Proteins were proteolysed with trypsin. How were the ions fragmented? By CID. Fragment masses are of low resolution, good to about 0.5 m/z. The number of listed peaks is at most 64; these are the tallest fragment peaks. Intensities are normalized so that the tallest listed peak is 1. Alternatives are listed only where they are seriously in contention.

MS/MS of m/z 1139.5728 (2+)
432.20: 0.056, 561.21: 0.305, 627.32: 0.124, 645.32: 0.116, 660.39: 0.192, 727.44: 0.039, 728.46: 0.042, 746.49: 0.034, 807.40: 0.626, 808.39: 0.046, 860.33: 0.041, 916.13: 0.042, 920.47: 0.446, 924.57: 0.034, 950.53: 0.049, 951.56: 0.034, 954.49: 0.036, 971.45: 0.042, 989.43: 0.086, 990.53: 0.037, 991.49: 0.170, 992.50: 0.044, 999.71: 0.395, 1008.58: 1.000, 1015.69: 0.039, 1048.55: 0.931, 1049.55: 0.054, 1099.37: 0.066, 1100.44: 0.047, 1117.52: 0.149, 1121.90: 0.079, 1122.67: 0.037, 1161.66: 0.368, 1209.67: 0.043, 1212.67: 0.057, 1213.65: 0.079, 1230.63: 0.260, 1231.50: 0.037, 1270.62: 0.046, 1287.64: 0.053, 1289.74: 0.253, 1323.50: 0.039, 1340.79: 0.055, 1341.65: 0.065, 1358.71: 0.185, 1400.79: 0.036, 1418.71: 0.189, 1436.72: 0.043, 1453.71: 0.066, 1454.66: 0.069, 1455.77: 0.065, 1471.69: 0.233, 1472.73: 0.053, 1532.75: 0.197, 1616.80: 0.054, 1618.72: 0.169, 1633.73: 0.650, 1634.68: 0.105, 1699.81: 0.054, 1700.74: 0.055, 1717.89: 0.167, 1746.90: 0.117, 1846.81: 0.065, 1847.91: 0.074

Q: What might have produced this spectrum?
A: FDPATITNEQLGALFVEEQR - 99%

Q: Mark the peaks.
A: 432.20 [y3], 561.21 [y4], 627.32 [b6-H2O], 645.32 [b6], 660.39 [y5], 728.46 [b7-H2O], 746.49 [b7], 807.40 [y6], 808.39 [y6 iso1], 860.33 [b8], 920.47 [y7], 924.57 [y16^2+], 971.45 [b9-H2O], 989.43 [b9], 990.53 [b9 iso1], 991.49 [y8], 992.50 [y8 iso1], 999.71 [y18-H2O^2+], 1008.58 [y18^2+], 1048.55 [y9], 1049.55 [y9 iso1], 1117.52 [b10], 1161.66 [y10], 1212.67 [b11-H2O], 1213.65 [b11-NH3], 1230.63 [b11], 1231.50 [b11 iso1], 1270.62 [b12-NH3], 1287.64 [b12], 1289.74 [y11], 1340.79 [b13-H2O], 1341.65 [b13-NH3], 1358.71 [b13], 1400.79 [y12-H2O], 1418.71 [y12], 1453.71 [b14-H2O], 1454.66 [b14-NH3], 1455.77 [b14-NH3 iso1], 1471.69 [b14], 1472.73 [b14 iso1], 1532.75 [y13], 1616.80 [y14-NH3], 1618.72 [b15], 1633.73 [y14], 1634.68 [y14 iso1], 1699.81 [b16-H2O], 1700.74 [b16-H2O iso1], 1717.89 [b16], 1746.90 [y15], 1846.81 [b17]

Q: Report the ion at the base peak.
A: m/z 1008.58 corresponds to y18^2+, i.e. the last 18 residues (PATITNEQLGALFVEEQR), charge 2+.

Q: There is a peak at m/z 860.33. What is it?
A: The ion at m/z 860.33 is b8, corresponding to the first 8 residues (FDPATITN), charge 1+.